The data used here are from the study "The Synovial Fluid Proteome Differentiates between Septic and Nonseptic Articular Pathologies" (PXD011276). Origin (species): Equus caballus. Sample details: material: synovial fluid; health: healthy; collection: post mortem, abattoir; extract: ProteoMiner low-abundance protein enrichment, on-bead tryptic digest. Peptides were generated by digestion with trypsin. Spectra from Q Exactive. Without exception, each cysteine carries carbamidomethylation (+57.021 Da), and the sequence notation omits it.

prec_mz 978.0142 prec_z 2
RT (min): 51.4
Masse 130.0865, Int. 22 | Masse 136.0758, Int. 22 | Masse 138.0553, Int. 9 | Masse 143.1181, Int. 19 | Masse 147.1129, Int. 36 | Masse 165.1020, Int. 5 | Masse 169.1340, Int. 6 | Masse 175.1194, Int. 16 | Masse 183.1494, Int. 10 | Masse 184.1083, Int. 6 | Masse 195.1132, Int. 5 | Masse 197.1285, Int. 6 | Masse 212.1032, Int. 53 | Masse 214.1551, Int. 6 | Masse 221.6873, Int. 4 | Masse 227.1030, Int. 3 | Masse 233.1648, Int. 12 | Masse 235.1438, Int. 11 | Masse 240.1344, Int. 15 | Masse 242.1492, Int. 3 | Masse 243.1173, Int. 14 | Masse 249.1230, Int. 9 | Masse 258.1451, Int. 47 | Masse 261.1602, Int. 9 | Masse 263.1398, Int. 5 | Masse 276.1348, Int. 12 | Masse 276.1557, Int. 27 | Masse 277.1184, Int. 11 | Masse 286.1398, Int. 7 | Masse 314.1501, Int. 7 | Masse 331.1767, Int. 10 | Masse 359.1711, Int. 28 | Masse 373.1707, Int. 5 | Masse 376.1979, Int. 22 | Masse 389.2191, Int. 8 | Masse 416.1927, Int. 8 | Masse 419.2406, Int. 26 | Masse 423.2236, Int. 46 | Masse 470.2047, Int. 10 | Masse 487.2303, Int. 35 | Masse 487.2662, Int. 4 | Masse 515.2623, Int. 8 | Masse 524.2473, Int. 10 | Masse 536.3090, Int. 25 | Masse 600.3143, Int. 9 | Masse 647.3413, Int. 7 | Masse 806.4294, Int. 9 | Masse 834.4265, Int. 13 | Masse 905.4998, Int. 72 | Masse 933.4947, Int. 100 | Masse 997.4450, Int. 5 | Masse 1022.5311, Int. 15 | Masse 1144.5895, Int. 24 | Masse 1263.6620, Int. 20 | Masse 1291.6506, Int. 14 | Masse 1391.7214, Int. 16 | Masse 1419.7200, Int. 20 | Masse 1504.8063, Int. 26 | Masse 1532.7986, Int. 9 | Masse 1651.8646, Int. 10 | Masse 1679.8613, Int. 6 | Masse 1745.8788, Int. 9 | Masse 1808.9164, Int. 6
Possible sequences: {"YVRPGGGFVPNFQLFEK": 0.99}
Mods: none | Monoisotopic mass: 1954.0101 Da | Intensity explained: 81% | Bond coverage: 10 of 16 | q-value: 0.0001
Marked peaks:
- y1-NH3, 130.0865
- immonium Y, 136.0758
- y1, 147.1129
- internal VP-CO, 169.1340
- internal PN-CO, 184.1083
- internal VP, 197.1285
- internal PN, 212.1032
- internal QL-CO, 214.1551
- internal LF-CO, 233.1648
- a2, 235.1438
- internal QL, 242.1492
- internal FE-CO, 249.1230
- y2-H2O, 258.1451
- internal LF, 261.1602
- b2, 263.1398
- internal FQ, 276.1348
- y2, 276.1557
- internal FE, 277.1184
- internal PNF, 359.1711
- internal FQL, 389.2191
- internal PGGGF, 416.1927
- b3, 419.2406
- y3, 423.2236
- internal PNFQ, 487.2303
- internal PGGGFV, 515.2623
- y4, 536.3090
- internal PNFQL, 600.3143
- y5-NH3, 647.3413
- a8, 806.4294
- b8, 834.4265
- a9, 905.4998
- b9, 933.4947
- y8, 1022.5311
- b11, 1144.5895
- a12, 1263.6620
- b12, 1291.6506
- a13, 1391.7214
- b13, 1419.7200
- a14, 1504.8063
- b14, 1532.7986
- b15, 1679.8613
- b16, 1808.9164